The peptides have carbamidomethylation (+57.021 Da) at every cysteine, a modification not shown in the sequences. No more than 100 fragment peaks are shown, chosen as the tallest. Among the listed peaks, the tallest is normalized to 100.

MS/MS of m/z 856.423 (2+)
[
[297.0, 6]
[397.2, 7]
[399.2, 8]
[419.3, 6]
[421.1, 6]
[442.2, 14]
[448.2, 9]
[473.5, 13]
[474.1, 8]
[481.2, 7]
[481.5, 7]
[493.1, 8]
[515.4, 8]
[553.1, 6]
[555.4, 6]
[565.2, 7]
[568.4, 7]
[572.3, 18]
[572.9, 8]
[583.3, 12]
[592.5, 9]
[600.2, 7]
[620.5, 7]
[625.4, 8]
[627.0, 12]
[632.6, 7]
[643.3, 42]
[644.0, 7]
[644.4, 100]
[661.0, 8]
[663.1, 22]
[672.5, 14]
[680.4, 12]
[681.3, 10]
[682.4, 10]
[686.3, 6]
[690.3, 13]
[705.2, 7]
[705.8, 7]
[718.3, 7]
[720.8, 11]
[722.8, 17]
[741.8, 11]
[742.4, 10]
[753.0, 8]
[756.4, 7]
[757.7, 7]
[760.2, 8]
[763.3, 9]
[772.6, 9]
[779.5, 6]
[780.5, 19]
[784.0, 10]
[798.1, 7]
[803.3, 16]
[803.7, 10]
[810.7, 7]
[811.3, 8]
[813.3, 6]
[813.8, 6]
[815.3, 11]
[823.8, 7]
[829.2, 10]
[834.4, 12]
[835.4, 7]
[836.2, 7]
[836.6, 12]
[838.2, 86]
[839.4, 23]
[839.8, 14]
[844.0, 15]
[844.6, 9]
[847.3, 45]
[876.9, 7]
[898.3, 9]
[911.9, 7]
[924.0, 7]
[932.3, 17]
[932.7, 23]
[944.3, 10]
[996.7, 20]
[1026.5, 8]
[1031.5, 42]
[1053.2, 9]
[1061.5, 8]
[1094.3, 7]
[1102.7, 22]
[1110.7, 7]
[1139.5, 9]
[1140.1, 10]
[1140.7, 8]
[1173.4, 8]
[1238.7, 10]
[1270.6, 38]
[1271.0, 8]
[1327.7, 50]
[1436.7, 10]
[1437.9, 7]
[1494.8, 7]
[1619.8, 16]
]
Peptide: EAALGPAAVELNQGDEK [99%]
Modified residues: none | Monoisotopic mass: 1710.8424 Da | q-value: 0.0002 | Protein's organism: Prymnesium parvum | Residues whose order the peaks leave open: E1-A2, P6-A8, N12-Q13, G14-D15, E16-K17
Assigned peaks:
1327.7 y_13
847.3 p-H2O²⁺
1031.5 y_9
1270.6 y_12
780.5 b_9
932.3 y_8
803.3 y_7
442.2 b_5
690.3 y_6
627.0 y_12-H2O²⁺
720.8 y_14²⁺
1436.7 b_15
448.2 y_4
1437.9 b_15+i
1494.8 y_15-NH3
756.4 y_15²⁺

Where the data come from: The material is from Prymnesium parvum. Conditions of this sample: strain: 12B1; material: lyophilized cell pellet; extract: tryptic peptides (urea/SDS lysate). Digested with trypsin. Measured on Orbitrap Fusion (CID). Expect fragment mass errors of up to 0.5 m/z.